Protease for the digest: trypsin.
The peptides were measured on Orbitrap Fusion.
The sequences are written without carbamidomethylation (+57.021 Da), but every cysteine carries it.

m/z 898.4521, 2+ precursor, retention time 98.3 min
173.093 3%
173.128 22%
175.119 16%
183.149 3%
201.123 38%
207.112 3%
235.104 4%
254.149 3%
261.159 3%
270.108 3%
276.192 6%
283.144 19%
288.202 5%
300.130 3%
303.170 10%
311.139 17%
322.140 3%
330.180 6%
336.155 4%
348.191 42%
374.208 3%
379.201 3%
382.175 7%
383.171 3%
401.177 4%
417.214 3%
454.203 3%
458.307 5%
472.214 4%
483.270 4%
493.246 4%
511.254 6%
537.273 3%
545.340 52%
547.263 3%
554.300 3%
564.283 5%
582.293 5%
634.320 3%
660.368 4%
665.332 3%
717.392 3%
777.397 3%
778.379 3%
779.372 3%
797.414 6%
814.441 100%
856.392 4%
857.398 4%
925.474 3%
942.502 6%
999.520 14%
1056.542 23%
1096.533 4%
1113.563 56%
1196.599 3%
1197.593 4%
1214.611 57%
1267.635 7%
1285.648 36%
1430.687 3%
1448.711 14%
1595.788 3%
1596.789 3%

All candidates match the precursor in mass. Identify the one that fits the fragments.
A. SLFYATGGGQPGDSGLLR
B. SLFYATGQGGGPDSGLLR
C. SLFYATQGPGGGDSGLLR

A fits best.

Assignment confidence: 0.99
Peak identities:
- AT internal, 173.093
- a2, 173.128
- y1, 175.119
- b2, 201.123
- LF internal, 261.159
- PGD internal, 270.108
- FY-CO internal, 283.144
- y2, 288.202
- GGGQ internal, 300.130
- FY internal, 311.139
- b3-H2O, 330.180
- YAT internal, 336.155
- b3, 348.191
- FYA internal, 382.175
- y4, 458.307
- b4-H2O, 493.246
- b4, 511.254
- y5, 545.340
- a5, 554.300
- b5-H2O, 564.283
- b5, 582.293
- y14-H2O²⁺, 634.320
- y6, 660.368
- b6-H2O, 665.332
- y7, 717.392
- b8-H2O, 779.372
- y8-NH3, 797.414
- y8, 814.441
- y9-NH3, 925.474
- y9, 942.502
- y10, 999.520
- y11, 1056.542
- y12-NH3, 1096.533
- y12, 1113.563
- y13-H2O, 1196.599
- y13-NH3, 1197.593
- y13, 1214.611
- y14-H2O, 1267.635
- y14, 1285.648
- y15, 1448.711
- y16, 1595.788
- y16+i, 1596.789